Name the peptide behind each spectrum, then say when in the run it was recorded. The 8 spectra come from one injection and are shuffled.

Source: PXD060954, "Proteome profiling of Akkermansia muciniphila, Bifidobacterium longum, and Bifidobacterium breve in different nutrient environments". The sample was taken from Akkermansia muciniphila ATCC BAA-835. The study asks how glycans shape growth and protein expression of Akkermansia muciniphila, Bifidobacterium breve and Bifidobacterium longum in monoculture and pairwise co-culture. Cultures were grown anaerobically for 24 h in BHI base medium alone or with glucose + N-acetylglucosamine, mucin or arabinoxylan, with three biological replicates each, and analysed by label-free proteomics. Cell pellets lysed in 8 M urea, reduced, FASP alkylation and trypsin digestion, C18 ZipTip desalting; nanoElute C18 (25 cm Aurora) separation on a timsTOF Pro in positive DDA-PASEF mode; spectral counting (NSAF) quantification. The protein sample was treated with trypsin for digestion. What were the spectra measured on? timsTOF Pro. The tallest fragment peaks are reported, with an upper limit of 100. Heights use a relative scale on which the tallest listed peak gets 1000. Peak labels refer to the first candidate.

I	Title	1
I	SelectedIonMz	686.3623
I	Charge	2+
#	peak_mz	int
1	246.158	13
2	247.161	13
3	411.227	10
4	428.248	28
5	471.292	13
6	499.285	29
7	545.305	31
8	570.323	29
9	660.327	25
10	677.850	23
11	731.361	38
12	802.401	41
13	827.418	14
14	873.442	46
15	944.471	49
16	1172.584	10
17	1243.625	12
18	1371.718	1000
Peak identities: y2 at 246.158; y5 at 545.305; y6 at 660.327; y7 at 731.361; y8 at 802.401; y9 at 873.442; y10 at 944.471; y12 at 1172.584; y13 at 1243.625; b4 at 428.248; b5 at 499.285; b6 at 570.323; b9 at 827.418; b4-NH3 at 411.227; a5 at 471.292; precursor-NH3 2+ at 677.850; precursor at 1371.718
Proposed peptide: KAEVAAAADALDAR
Confidence in the match: 99%
Competing matches: none in contention
Retention time: 12.2 min

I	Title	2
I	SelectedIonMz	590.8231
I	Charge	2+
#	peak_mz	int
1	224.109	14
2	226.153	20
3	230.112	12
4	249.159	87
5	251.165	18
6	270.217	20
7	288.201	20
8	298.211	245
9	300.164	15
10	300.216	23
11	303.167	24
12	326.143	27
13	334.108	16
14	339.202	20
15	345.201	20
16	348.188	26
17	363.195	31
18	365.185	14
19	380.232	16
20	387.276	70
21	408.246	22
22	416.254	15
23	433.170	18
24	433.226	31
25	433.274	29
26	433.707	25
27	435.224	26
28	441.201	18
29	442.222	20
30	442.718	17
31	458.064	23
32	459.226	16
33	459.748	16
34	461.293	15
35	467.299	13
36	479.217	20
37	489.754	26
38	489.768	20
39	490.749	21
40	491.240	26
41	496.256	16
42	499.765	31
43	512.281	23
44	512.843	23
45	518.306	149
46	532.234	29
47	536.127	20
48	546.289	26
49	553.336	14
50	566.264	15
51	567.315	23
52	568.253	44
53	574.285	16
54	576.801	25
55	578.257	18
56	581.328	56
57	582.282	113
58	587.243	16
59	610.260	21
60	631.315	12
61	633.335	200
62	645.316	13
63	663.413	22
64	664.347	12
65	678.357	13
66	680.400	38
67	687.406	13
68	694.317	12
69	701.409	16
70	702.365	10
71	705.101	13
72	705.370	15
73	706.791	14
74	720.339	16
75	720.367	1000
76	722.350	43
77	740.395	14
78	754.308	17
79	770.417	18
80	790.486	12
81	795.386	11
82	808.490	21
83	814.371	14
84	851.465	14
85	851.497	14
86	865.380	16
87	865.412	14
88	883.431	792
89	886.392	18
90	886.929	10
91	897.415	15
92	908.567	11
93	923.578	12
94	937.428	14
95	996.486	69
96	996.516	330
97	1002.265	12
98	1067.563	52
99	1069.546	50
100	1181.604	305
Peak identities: y2 at 288.201; y3 at 387.276; y4 at 518.306; y5 at 633.335; y6 at 720.367; y7 at 883.431; y7 2+ at 442.222; y8 at 996.516; y9 at 1067.563; b3 at 298.211; y6-H2O at 702.365; y7-H2O at 865.412; y7-NH3 2+ at 433.707; y8-H2O 2+ at 489.754; b6-H2O at 645.316; a3 at 270.217; int. SDM at 334.108; int. ALY at 348.188; int. SDMV at 433.170; int. ALYS at 435.224; int. DMVL at 459.226
Proposed peptide: LALYSDMVLR
Confidence in the match: 99%
Competing matches: none in contention
Retention time: 20.2 min

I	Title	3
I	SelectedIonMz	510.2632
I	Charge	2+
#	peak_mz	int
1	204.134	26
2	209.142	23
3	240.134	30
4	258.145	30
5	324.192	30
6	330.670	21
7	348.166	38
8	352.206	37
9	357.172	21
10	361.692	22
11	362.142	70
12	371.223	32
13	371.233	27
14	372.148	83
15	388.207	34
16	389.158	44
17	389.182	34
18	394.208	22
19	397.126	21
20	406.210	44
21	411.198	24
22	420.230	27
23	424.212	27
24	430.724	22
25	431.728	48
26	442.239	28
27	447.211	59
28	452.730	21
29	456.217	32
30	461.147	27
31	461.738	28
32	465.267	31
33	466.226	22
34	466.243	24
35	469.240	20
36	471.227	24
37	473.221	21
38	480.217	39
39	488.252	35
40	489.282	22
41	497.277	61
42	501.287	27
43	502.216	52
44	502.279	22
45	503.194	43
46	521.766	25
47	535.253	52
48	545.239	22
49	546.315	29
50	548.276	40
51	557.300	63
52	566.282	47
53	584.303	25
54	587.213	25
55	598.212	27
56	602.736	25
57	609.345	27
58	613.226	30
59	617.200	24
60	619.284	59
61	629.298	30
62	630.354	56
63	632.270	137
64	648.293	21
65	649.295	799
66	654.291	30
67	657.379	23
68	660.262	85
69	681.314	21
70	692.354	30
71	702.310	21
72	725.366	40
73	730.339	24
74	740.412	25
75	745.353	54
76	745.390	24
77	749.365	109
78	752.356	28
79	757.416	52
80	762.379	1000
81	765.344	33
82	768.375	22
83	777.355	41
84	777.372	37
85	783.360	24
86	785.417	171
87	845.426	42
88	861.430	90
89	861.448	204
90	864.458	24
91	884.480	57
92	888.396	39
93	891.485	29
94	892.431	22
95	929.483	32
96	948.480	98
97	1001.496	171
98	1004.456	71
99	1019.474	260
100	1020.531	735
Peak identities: y3 at 406.210; y4 at 535.253; y5 at 649.295; y6 at 762.379; y7 at 861.448; y8 at 948.480; b3 at 258.145; y3-NH3 at 389.182; y5-NH3 at 632.270; y6-NH3 at 745.353; y8-NH3 2+ at 466.226; b3-H2O at 240.134; int. NEQ at 372.148; int. NEQM at 503.194
Proposed peptide: ASVINEQMK
Confidence in the match: 99%
Competing matches: none in contention
Retention time: 10.5 min

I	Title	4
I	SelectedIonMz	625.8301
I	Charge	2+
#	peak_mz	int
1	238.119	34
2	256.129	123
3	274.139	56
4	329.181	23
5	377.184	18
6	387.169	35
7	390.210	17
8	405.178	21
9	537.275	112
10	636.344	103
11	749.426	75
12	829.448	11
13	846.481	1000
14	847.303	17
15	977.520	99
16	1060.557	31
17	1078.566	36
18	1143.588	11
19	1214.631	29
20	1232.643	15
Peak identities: y3 at 390.210; y4 at 537.275; y5 at 636.344; y6 at 749.426; y7 at 846.481; y8 at 977.520; y9 at 1078.566; b3 at 274.139; b4 at 405.178; y7-NH3 at 829.448; y9-H2O at 1060.557; b3-H2O at 256.129; b4-H2O at 387.169; a4 at 377.184
Proposed peptide: ATTMPLVFQSR
Confidence in the match: 99%
Competing matches: none in contention
Retention time: 18.5 min

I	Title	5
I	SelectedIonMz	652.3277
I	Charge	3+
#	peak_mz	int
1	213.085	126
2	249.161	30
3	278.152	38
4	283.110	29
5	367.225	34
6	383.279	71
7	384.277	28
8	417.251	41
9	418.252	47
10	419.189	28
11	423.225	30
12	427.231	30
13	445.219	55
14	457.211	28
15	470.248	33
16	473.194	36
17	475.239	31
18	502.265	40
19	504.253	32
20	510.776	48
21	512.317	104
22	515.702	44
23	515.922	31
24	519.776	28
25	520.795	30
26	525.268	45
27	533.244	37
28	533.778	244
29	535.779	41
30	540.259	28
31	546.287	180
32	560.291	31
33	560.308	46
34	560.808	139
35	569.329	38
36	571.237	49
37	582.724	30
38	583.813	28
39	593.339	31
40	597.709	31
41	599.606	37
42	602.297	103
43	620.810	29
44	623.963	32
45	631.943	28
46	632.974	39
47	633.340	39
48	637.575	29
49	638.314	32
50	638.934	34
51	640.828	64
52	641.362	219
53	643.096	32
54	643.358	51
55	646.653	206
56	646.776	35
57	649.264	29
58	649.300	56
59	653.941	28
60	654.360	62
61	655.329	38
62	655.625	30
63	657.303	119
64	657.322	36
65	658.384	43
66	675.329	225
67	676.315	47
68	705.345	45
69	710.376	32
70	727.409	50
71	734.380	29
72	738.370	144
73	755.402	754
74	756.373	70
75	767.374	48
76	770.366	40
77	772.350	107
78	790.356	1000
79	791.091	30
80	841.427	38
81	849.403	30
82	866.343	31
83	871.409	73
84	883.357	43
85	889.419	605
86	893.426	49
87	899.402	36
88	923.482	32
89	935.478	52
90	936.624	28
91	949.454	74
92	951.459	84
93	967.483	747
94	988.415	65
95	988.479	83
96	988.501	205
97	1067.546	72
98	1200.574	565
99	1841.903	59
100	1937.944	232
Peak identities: y3 at 417.251; y4 at 546.287; y5 at 675.329; y6 at 790.356; y7 at 889.419; y7 2+ at 445.219; y8 at 988.501; y10 at 1200.574; b3 at 383.279; b4 at 512.317; b5 at 641.362; b6 at 755.402; b8 at 967.483; b9 2+ at 533.778; b11 2+ at 640.828; b12 2+ at 705.345; y5-H2O at 657.322; y6-H2O at 772.350; y7-H2O at 871.409; y11-NH3 2+ at 649.300; b6-NH3 at 738.370; b8-H2O 2+ at 475.239; b9-NH3 2+ at 525.268; a6 at 727.409; precursor-NH3 3+ at 646.653; int. PD at 213.085
Proposed peptide: RILEENPDVVDEEELR
Confidence in the match: 99%
Competing matches: none in contention
Retention time: 14.9 min

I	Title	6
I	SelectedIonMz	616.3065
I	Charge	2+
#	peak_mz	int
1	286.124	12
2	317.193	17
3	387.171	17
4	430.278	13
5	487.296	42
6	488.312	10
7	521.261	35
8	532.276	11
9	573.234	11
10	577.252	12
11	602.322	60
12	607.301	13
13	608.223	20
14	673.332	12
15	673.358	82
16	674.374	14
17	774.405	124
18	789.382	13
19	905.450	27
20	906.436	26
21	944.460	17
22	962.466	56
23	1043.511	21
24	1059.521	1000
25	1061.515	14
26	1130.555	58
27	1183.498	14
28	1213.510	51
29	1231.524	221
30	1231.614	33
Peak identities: y3 at 317.193; y4 at 430.278; y5 at 487.296; y6 at 602.322; y7 at 673.358; y8 at 774.405; y9 at 905.450; y10 at 962.466; y11 at 1059.521; y12 at 1130.555; y10-H2O at 944.460; y11-H2O 2+ at 521.261; precursor-H2O 2+ at 607.301; int. PGMTAD at 573.234
Proposed peptide: TAPGMTADGIAAR
Confidence in the match: 99%
Competing matches: none in contention
Retention time: 11.9 min

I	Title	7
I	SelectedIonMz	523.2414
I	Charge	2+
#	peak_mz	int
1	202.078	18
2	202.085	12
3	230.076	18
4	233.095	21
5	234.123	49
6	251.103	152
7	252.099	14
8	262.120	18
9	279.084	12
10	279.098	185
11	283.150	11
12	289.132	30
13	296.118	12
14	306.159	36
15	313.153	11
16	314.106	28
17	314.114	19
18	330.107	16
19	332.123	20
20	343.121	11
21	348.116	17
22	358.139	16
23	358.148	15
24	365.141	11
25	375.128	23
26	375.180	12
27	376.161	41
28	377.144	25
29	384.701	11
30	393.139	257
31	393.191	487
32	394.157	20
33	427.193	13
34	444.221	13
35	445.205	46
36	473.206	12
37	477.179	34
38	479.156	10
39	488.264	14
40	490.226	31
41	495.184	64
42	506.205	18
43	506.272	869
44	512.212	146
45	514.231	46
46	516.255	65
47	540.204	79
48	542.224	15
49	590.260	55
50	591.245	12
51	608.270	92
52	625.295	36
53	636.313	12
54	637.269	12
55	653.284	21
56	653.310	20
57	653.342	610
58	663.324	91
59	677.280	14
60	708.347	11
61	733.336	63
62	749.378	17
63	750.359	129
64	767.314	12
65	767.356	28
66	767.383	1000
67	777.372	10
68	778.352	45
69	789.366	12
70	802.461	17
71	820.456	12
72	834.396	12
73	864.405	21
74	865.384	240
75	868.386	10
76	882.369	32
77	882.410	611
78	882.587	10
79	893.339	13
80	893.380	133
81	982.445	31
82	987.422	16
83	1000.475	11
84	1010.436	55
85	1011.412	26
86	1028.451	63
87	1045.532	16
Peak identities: y2 at 306.159; y3 at 393.191; y4 at 506.272; y5 at 653.342; y6 at 767.383; y7 at 882.410; b2 at 279.098; b3 at 393.139; b4 at 540.204; b5 at 653.284; y2-NH3 at 289.132; y3-H2O at 375.180; y3-NH3 at 376.161; y4-H2O at 488.264; y5-NH3 at 636.313; y6-H2O at 749.378; y6-NH3 at 750.359; y7-H2O at 864.405; y7-NH3 at 865.384; b3-H2O at 375.128; a2 at 251.103; a3 at 365.141; a4 at 512.212; a5 at 625.295; precursor-H2O 2+ at 514.231; int. DN at 230.076; int. DNF at 377.144; int. DNFI at 490.226
Proposed peptide: YDNFISMR
Confidence in the match: 99%
Competing matches: none in contention
Retention time: 16.0 min

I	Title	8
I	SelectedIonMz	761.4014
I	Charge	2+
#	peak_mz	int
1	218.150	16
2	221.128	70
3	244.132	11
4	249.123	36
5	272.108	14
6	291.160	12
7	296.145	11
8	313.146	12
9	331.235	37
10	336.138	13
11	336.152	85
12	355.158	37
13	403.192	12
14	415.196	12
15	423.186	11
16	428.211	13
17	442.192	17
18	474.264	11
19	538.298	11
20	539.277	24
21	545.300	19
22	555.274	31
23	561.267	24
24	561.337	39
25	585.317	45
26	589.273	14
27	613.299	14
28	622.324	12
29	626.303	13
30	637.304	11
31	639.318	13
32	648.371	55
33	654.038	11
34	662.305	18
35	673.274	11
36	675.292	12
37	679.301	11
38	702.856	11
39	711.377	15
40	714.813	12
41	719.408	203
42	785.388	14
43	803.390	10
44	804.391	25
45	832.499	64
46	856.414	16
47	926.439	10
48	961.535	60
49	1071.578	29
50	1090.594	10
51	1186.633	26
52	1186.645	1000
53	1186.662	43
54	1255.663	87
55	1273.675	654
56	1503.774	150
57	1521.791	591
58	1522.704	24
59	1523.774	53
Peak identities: y2 at 218.150; y3 at 331.235; y5 at 561.337; y6 at 648.371; y7 at 719.408; y8 at 832.499; y9 at 961.535; y10 2+ at 545.300; y11 at 1186.645; y12 at 1273.675; b2 at 249.123; b3 at 336.152; b5 at 561.267; b7 at 803.390; y10-H2O at 1071.578; y11-NH3 2+ at 585.317; y12-H2O at 1255.663; b4-H2O at 415.196; b6-NH3 at 673.274; b7-H2O at 785.388; b8-H2O at 856.414; a2 at 221.128; precursor at 1521.791; int. SPQ at 313.146; int. PQE at 355.158; int. SPQE at 442.192; int. PQEIA at 539.277
Proposed peptide: TFSPQEIASMVLAK
Confidence in the match: 99%
Competing matches: none in contention
Retention time: 24.8 min